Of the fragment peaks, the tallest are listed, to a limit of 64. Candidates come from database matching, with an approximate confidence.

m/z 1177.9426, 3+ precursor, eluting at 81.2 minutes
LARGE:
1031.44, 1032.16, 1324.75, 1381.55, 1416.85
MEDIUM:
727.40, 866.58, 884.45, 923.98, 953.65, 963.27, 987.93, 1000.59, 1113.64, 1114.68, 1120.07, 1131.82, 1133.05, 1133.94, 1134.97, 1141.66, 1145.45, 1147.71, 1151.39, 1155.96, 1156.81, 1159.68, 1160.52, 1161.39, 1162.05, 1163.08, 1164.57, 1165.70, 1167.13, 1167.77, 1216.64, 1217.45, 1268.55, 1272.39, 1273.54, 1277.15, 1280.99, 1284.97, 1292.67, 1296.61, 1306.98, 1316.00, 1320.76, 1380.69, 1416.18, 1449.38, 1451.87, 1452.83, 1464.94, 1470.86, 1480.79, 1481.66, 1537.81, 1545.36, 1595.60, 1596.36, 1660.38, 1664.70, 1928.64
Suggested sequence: IVETQEAISQ(deam)VASISAGDEEVGKLIAEAM(ox)EIVGK
ID confidence: leaning
Also possible: IVETQEAISQVASISAGDEEVGKLIAEAM(ox)EIVGK with an M+1 precursor - doubtful; IVETQ(deam)EAISQVASISAGDEEVGKLIAEAM(ox)EIVGK - doubtful
Species: Clostridioides difficile
Measured neutral mass: 3530.806 Da
Fragment matches under the best match:
m/z 866.58: y16^2 or b8-H2O
m/z 884.45: b8
m/z 923.98: y17^2
m/z 963.27: y9
m/z 1031.44: y20^2
m/z 1131.82: y22^2
m/z 1163.08: b23-H2O^2
m/z 1167.13: y23^2
m/z 1216.64: y24^2
m/z 1280.99: y25^2
m/z 1284.97: b25^2
m/z 1320.76: b26^2
m/z 1324.75: y26^2
m/z 1381.55: y27^2
m/z 1416.85: y28^2
m/z 1452.83: b14-H2O
m/z 1470.86: b14
m/z 1481.66: y29^2
m/z 1545.36: y30^2
m/z 1595.60: y31^2
m/z 1660.38: y32^2
m/z 1664.70: b32^2

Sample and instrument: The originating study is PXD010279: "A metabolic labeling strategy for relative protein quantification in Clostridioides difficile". The sample was sourced from Clostridioides difficile 630. The study establishes 15N metabolic labeling for relative protein quantification in Clostridioides difficile 630Δerm. Cytosolic proteomes of cells grown in complex medium (BHI) and two minimal media (CDMM, CDCM), harvested in late exponential and early stationary phase in biological triplicates, were spiked with a 15N-labelled heavy standard and compared with label-free quantification (NSAF, LFQ). Sample details: strain: 630Δerm; material: cells; extract: cytosolic protein fraction; medium: brain heart infusion (BHI) complex medium; time: early stationary phase; internal standard: 15N-labelled cells grown on 15N-CDCM. The protease here was trypsin. Mass spectrometer: LTQ Orbitrap Velos. Fragmentation method: CID. Low-resolution MS/MS; allow 0.5 m/z on fragment masses.